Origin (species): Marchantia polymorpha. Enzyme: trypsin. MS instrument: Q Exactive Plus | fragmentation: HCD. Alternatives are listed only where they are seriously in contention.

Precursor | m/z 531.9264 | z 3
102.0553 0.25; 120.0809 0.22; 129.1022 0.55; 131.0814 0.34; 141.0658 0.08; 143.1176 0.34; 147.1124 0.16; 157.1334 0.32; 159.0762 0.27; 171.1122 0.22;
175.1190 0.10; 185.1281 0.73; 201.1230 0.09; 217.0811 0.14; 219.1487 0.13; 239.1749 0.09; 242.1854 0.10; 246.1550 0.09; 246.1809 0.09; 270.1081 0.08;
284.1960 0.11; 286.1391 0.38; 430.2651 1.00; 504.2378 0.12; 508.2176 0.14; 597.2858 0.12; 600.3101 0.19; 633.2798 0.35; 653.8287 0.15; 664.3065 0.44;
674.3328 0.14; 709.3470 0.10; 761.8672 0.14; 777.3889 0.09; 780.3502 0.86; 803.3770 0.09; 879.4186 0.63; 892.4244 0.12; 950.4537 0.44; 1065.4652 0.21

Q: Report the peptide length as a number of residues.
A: A total of 14 residues.

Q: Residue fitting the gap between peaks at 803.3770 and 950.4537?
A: Observed difference: 147.0767. Matching residue: phenylalanine (F). Residue mass: 147.0684.

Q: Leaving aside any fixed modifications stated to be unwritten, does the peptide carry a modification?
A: No modification to report.

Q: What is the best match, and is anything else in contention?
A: ASELKDFEEDPSVK - 99%

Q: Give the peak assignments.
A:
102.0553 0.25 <imm(E)>; 120.0809 0.22 <imm(F)>; 129.1022 0.55 <y1-H2O>; 131.0814 0.34 <a2>; 141.0658 0.08 <b2-H2O>; 143.1176 0.34 <none>; 147.1124 0.16 <y1>; 157.1334 0.32 <none>; 159.0762 0.27 <b2>; 171.1122 0.22 <none>;
175.1190 0.10 <none>; 185.1281 0.73 <none>; 201.1230 0.09 <none>; 217.0811 0.14 <none>; 219.1487 0.13 <none>; 239.1749 0.09 <none>; 242.1854 0.10 <none>; 246.1550 0.09 <none>; 246.1809 0.09 <y2>; 270.1081 0.08 <b3-H2O>;
284.1960 0.11 <none>; 286.1391 0.38 <none>; 430.2651 1.00 <y4>; 504.2378 0.12 <none>; 508.2176 0.14 <none>; 597.2858 0.12 <y10^2+>; 600.3101 0.19 <none>; 633.2798 0.35 <none>; 653.8287 0.15 <y11^2+>; 664.3065 0.44 <none>;
674.3328 0.14 <y6>; 709.3470 0.10 <y12-H2O^2+>; 761.8672 0.14 <y13^2+>; 777.3889 0.09 <none>; 780.3502 0.86 <none>; 803.3770 0.09 <y7>; 879.4186 0.63 <none>; 892.4244 0.12 <none>; 950.4537 0.44 <y8>; 1065.4652 0.21 <y9>
Probable co-eluting peptide: IAVFEEEAR/2 at m/z 532.28, with y1 at 175.1190; b2 at 185.1281; y2 at 246.1550; b3 at 284.1960; y4 at 504.2378; y5 at 633.2798; y6 at 780.3502; y7 at 879.4186